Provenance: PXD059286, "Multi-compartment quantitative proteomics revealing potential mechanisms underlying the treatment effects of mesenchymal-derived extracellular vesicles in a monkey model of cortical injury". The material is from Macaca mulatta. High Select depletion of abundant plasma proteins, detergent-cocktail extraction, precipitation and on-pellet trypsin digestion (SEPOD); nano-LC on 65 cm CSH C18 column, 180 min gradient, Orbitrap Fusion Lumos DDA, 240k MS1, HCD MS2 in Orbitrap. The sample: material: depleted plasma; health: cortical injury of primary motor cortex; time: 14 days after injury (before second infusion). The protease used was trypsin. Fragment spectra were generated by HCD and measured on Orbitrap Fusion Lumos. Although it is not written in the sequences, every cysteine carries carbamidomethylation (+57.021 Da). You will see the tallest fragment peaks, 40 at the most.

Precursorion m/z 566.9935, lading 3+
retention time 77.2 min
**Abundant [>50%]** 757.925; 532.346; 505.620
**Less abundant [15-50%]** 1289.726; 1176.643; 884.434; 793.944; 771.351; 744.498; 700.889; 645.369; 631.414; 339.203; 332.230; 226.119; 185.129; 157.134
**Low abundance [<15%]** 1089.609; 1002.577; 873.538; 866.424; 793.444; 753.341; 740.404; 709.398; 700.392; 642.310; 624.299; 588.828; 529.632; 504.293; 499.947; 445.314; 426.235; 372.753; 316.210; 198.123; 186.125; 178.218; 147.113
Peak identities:
505.620: y14+++
757.925: y14++
532.346: y5
226.119: internal PQ
157.134: a2
631.414: y6
185.129: b2
1289.726: y12
1176.643: y11
645.369: y12++
744.498: y7
339.203: internal PQL
700.889: y13-NH3++
332.230: y3
793.944: y15++ M+1
793.444: y15++
445.314: y4
642.310: internal PQLSSE
873.538: y8
709.398: y13++
1089.609: y10
588.828: y11++
426.235: internal PQLS
186.125: internal GK
316.210: y6++
700.392: y13-H2O++
372.753: y7++
198.123: internal PQ-CO
147.113: y1
1002.577: y9
Top hit: IAPQLSSEELVSLGKK (prob. 0.99)
PTMs: none | Chemical formula: C75H131N19O25 | Calculated monoisotopic mass: 1697.9564 Da | Explained intensity: 86% | Backbone bonds with an ion: 14 of 15 | Measured neutral mass: 1697.959 Da | Residues the ladder does not order: G14-K15